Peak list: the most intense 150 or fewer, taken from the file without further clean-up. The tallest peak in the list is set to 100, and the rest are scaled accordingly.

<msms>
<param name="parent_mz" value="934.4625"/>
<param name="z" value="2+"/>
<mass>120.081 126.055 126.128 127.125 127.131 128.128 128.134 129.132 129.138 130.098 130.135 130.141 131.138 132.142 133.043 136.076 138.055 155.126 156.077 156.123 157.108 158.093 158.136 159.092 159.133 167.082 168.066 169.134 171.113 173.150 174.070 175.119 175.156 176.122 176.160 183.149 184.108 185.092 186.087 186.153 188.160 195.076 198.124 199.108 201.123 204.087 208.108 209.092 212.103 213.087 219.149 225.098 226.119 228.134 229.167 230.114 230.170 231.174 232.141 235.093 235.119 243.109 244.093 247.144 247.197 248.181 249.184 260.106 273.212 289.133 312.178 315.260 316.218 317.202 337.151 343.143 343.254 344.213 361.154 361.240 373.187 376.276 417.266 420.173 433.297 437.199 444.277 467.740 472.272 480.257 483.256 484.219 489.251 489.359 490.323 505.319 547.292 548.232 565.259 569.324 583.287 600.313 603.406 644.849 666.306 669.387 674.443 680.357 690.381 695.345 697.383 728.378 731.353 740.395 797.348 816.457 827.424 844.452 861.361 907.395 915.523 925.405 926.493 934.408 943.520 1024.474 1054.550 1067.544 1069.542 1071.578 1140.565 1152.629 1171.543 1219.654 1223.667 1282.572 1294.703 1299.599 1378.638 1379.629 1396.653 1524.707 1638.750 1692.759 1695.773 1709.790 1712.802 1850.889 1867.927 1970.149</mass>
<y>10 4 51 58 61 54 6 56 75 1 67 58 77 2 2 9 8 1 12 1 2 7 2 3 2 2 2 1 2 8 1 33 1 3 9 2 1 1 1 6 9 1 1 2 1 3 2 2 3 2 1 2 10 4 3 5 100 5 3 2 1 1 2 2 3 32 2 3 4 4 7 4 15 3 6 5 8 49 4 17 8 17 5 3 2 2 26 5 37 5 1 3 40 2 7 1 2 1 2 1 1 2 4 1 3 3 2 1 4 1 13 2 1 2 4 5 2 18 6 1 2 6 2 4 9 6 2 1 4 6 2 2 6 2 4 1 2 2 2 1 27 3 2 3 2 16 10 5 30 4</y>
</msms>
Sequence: [TMT6plex]-NQPQFVQMTQMMR (99%)
Modifications: a TMT 6/10/11-plex tag on the N-terminus
Elemental formula: C76[13C]4H131N22[15N]O22S3
Mass error: -0.1 ppm
Bond coverage: 11 of 12
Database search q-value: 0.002
Peak labels: 120.081: imm F, 126.128: reporter, 127.125: reporter, 127.131: reporter, 128.128: reporter, 128.134: reporter, 129.132: reporter, 129.138: reporter, 130.135: reporter, 130.141: reporter, 131.138: reporter, 132.142: reporter isotope, 157.108: y1-H2O, 158.093: y1-NH3, 175.119: y1, 176.122: y1 isotope, 230.170: tag ion, 231.174: tag ion isotope, 289.133: y2-NH3, 316.218: a1, 343.143: int QMT-H2O, 344.213: b1, 361.154: int QMT, 373.187: int PQF, 420.173: y3-NH3, 437.199: y3, 444.277: a2, 472.272: b2, 548.232: y4-NH3, 565.259: y4, 569.324: b3, 600.313: int PQFVQ, 666.306: y5, 669.387: a4, 680.357: b4-NH3, 697.383: b4, 731.353: int PQFVQM, 797.348: y6, 816.457: a5, 827.424: b5-NH3, 844.452: b5, 907.395: y7-H2O, 915.523: a6, 925.405: y7, 926.493: b6-NH3, 943.520: b6, 1024.474: y8, 1054.550: b7-NH3, 1071.578: b7, 1171.543: y9, 1282.572: y10-NH3, 1299.599: y10, 1378.638: y11-H2O, 1396.653: y11, 1524.707: y12, 1867.927: precursor

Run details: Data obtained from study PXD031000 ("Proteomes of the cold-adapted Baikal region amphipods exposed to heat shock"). Proteins were digested with trypsin. Data were collected on Q Exactive. The software merged each recognised isotope cluster into one peak at charge 1.